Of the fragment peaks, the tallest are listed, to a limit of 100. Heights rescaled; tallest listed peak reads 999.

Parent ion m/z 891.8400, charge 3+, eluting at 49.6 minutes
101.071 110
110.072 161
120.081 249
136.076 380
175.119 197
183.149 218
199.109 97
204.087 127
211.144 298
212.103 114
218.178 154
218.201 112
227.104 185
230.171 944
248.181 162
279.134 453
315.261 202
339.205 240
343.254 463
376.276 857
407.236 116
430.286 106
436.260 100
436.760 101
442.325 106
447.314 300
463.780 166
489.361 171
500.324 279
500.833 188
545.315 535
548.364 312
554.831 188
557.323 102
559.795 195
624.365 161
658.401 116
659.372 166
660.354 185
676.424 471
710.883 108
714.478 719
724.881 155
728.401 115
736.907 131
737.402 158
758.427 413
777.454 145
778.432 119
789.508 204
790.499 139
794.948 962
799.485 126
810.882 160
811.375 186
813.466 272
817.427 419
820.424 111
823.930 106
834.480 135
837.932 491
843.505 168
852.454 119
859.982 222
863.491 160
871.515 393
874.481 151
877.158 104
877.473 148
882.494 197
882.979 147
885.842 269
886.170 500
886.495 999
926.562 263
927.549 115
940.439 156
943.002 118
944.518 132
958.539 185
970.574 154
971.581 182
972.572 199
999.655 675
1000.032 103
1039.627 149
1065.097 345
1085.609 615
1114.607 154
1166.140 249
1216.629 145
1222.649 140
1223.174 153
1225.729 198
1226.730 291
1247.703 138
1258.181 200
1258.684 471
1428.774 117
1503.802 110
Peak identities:
* 376.276 = y1
* 447.314 = y2
* 548.364 = y3
* 676.424 = y4
* 789.508 = y5
* 999.655 = y7
* 500.324 = y7(2+)
* 624.365 = y9(2+)
* 794.948 = y12(2+)
* 852.454 = y13(2+)
* 958.539 = y15(2+)
* 1065.097 = y17(2+)
* 1166.140 = y19(2+)
* 343.254 = b1
* 430.286 = b2
* 545.315 = b3
* 758.427 = b5
* 871.515 = b6
* 970.574 = b7
* 1085.609 = b8
* 658.401 = y4-18
* 315.261 = a1
* 885.842 = prec-18(3+)
* 886.170 = prec-17(3+)
* 101.071 = Imm-Q
* 230.171 = cleaved tag
* 971.581 = b7 isotope
Putative peptide: (+229.16)-ISDNVLVDINNPEPLIQTAK(+229.16) + a sodium ion in place of a proton (+21.982 Da) (site open) - probable
Observed mass: 2672.498 Da

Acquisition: organism=Rattus norvegicus. Conditions of this sample: material: adenohypophysis; multiplexed conditions: negative control and GnRH (gonadorelin) treated. Proteolysis: trypsin. Instrument: Q Exactive HF; fragmentation: HCD.